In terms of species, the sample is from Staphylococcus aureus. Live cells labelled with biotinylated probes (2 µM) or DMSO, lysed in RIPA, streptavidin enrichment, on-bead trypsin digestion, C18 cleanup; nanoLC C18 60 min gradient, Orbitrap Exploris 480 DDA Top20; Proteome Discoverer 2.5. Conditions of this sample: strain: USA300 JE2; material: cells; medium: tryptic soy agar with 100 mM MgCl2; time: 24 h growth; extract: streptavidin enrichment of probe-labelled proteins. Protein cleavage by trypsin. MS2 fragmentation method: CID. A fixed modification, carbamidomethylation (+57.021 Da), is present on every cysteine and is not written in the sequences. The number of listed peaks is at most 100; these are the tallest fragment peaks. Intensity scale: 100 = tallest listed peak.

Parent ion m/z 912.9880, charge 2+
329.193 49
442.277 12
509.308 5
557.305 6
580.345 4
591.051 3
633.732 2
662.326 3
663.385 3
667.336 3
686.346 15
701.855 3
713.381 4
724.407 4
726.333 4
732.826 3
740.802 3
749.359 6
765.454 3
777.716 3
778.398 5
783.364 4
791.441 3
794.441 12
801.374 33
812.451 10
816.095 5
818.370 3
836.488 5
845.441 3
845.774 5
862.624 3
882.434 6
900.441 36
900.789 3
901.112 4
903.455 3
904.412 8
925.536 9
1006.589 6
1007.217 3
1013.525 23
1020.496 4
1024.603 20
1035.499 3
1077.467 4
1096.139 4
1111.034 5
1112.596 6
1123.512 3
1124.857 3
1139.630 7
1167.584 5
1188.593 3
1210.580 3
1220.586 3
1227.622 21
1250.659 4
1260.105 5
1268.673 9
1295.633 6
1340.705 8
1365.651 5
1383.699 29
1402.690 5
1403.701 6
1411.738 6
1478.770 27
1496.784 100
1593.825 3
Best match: AASIAALDVIVDEDLPGR (confidence 99%)
Mods: none
Formula: C79H133N21O28
Calculated monoisotopic mass: 1823.9629 Da
Precursor error: -0.8 ppm
Intensity explained: 74%
Bonds covered: 12 of 17
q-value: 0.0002
Species: Staphylococcus aureus
Precursor neutral mass: 1823.961 Da
Fragment assignments: 1496.784 b15, 329.193 y3, 900.441 y8, 801.374 y7, 1383.699 b14, 1478.770 b15-H2O, 1013.525 y9, 1227.622 y11, 1024.603 b11, 686.346 y6, 442.277 y4, 794.441 b9-H2O, 812.451 b9, 1268.673 b13, 925.536 b10, 1340.705 y12, 1139.630 b12, 882.434 y8-H2O, 557.305 y5, 1112.596 y10, 1411.738 y13, 1006.589 b11-H2O, 783.364 y7-H2O, 580.345 b7-H2O, 1250.659 b13-H2O, 713.381 b8, 1593.825 b16